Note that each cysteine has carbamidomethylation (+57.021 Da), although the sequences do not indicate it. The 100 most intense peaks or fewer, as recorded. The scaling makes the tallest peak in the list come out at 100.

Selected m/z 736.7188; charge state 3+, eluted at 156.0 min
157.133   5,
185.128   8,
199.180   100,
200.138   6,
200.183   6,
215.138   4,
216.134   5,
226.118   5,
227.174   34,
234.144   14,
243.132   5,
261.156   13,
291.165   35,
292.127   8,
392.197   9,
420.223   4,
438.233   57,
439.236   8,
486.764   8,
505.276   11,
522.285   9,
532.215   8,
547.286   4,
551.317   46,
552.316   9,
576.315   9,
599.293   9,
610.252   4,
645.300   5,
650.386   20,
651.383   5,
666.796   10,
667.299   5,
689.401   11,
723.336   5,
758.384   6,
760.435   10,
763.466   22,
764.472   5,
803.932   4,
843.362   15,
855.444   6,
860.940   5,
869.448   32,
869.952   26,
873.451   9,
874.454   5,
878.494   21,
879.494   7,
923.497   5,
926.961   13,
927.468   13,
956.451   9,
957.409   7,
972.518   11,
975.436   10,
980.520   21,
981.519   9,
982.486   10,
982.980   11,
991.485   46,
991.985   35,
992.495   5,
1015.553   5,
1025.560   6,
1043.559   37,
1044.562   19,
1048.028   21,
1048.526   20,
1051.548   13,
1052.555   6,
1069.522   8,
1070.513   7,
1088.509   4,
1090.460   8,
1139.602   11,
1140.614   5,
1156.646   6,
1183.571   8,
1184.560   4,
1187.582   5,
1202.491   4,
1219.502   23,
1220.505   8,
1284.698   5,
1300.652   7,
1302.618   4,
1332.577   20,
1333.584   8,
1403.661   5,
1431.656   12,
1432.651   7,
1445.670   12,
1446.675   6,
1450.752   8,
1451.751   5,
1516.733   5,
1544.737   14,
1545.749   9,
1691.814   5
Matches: {"ILEDMRPVDNFDLVLFGSK": "99%"}
PTMs: none
Molecular formula: C100H158N24O30S
Monoisotopic mass: 2207.1296 Da
Explained intensity: 60%
Cleavages seen: 16 of 18
Precursor neutral mass: 2207.135 Da
Stretches of unproven order: V8-D9, S18-K19
Fragment assignments: 199.18 [a2]; 200.18 [a2 isotope]; 215.14 [int LE-CO]; 216.13 [y2-H2O]; 227.17 [b2]; 234.14 [y2]; 243.13 [int LE]; 291.17 [y3]; 292.13 [int FGS]; 420.22 [y4-H2O]; 438.23 [y4]; 439.24 [y4 isotope]; 532.22 [int EDMR]; 551.32 [y5]; 552.32 [y5 isotope]; 650.39 [y6]; 651.38 [y6 isotope]; 723.34 [b12(2+)]; 758.38 [b6]; 763.47 [y7]; 764.47 [y7 isotope]; 803.93 [y14(2+)]; 855.44 [b7]; 860.94 [y15-NH3(2+)]; 869.45 [y15(2+)]; 869.95 [y15(2+) isotope]; 878.49 [y8]; 879.49 [y8 isotope]; 926.96 [y16(2+)]; 927.47 [y16(2+) isotope]; 982.49 [y17-H2O(2+)]; 982.98 [y17-H2O(2+) isotope]; 991.49 [y17(2+)]; 991.99 [y17(2+) isotope]; 992.50 [y17(2+) 2nd isotope]; 1025.56 [y9]; 1048.03 [y18(2+)]; 1048.53 [y18(2+) isotope]; 1069.52 [b9]; 1139.60 [y10]; 1140.61 [y10 isotope]; 1183.57 [b10]; 1445.67 [b12]; 1446.68 [b12 isotope]; 1450.75 [y13]; 1451.75 [y13 isotope]

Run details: For digestion, trypsin was used. The data come from Q Exactive Plus.